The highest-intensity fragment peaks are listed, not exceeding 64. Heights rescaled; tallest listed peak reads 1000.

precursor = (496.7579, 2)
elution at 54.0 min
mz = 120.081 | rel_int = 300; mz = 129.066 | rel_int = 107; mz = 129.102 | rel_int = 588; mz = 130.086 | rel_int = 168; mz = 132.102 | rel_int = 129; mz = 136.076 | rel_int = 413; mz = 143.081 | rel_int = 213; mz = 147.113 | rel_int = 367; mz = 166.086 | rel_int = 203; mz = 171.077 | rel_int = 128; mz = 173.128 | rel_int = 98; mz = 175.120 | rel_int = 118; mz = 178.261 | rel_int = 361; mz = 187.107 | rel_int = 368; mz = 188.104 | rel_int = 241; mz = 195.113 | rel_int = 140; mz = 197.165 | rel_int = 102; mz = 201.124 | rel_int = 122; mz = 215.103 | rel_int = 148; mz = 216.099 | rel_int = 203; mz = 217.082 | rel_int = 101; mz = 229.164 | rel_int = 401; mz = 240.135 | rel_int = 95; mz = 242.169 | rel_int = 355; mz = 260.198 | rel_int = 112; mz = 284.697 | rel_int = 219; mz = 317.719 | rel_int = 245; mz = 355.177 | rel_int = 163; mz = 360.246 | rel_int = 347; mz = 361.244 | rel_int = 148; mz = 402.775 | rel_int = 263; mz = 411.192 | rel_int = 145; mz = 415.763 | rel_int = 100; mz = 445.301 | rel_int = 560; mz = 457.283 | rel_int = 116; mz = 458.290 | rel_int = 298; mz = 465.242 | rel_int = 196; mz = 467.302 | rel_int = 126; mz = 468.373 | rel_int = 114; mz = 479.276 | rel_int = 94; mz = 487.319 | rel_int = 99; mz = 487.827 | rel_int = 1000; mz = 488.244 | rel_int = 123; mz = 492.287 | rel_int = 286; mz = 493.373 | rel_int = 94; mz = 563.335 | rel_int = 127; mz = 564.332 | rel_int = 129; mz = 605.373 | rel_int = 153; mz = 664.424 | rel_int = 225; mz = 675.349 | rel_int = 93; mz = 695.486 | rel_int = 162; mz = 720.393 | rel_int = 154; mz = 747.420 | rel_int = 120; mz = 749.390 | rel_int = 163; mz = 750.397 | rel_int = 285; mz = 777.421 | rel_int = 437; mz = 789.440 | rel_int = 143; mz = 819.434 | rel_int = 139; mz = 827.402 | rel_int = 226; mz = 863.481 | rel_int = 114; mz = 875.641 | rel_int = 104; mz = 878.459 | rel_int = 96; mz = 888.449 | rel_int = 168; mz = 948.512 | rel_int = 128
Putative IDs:
#1 NTGDIMTLK - 0.99
Mods: none
Calculated monoisotopic mass: 991.5008 Da
Precursor error: +0.4 ppm
Backbone bonds with an ion: 8 of 8
Protein's organism: Homo sapiens
Peak identities: 129.102 (y1-H2O), 130.086 (y1-NH3), 147.113 (y1), 188.104 (a2), 216.099 (b2), 260.198 (y2), 361.244 (y3), 488.244 (parent-NH3^2), 492.287 (y4), 605.373 (y5), 720.393 (y6), 777.421 (y7), 878.459 (y8)

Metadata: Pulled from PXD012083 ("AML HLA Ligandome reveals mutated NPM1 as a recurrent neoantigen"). Species sampled: Homo sapiens. Experimental condition: clinical group: acute myeloid leukemia; extract: HLA-bound peptides (immunoprecipitation). No protease was added before measurement. These are HCD spectra.